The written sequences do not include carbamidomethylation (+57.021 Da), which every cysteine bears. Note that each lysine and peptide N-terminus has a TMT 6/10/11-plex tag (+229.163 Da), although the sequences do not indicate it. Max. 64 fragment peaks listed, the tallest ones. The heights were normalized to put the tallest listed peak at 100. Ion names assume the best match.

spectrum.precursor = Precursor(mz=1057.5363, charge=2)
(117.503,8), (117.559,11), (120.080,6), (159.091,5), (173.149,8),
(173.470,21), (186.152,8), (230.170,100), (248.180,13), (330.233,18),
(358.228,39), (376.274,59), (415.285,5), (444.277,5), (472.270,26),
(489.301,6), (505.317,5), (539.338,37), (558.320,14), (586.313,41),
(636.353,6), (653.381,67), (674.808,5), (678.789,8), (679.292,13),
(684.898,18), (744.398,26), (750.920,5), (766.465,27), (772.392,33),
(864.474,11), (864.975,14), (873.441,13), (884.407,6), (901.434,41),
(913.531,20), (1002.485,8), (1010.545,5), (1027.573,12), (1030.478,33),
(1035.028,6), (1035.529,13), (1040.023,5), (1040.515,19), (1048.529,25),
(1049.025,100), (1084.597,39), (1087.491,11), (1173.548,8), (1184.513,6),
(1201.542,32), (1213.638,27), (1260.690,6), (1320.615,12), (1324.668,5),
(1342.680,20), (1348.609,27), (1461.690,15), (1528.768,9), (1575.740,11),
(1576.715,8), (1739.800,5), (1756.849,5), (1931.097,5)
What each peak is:
mz,ion
376.274,y(1) +K
539.338,y(2) +Y
653.381,y(3) +N
766.465,y(4) +I
913.531,y(5) +F
1027.573,y(6) +N
1084.597,y(7) +G
1213.638,y(8) +E
1342.680,y(9) +E
1528.768,y(10) +W
1756.849,y(12) +NN
358.228,b(1) +Q
472.270,b(2) +N
586.313,b(3) +N
772.392,b(4) +W
901.434,b(5) +E
1030.478,b(6) +E
1087.491,b(7) +G
1201.542,b(8) +N
1348.609,b(9) +F
1461.690,b(10) +I
1575.740,b(11) +N
636.353,y(3)-NH3
1010.545,y(6)-NH3
1324.668,y(9)-H2O
884.407,b(5)-NH3
1184.513,b(8)-NH3
330.233,a(1)
444.277,a(2)
558.320,a(3)
744.398,a(4)
873.441,a(5)
1002.485,a(6)
1173.548,a(8)
1320.615,a(9)
1048.529,parent-H2O++
1049.025,parent-NH3++
120.080,F immonium
159.091,W immonium
230.170,whole tag
Suggested sequence: QNNWEEGNFINYK (99%)
Mods: only the fixed ones; Theoretical neutral mass: 2113.0634 Da; Bonds covered: 12 of 12; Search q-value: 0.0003; Source protein: Aconitate hydratase, mitochondrial (CTHT_0048840, G0SB45); Location: 40-52; Organism: Chaetomium thermophilum; Measured neutral mass: 2113.058 Da; Residues whose order the peaks leave open: none

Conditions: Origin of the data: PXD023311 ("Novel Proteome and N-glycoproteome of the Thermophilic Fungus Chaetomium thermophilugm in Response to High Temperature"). The sample derives from Thermochaetoides thermophila. Recorded for this sample: strain: CGMCC 3.17990; material: mycelium; medium: CCM medium; time: 3 days growth; temperature: 30, 50 and 55 °C mixed in one TMT set; fraction: 18. Protease for the digest: trypsin. Instrument and fragmentation method: Q Exactive Plus, HCD.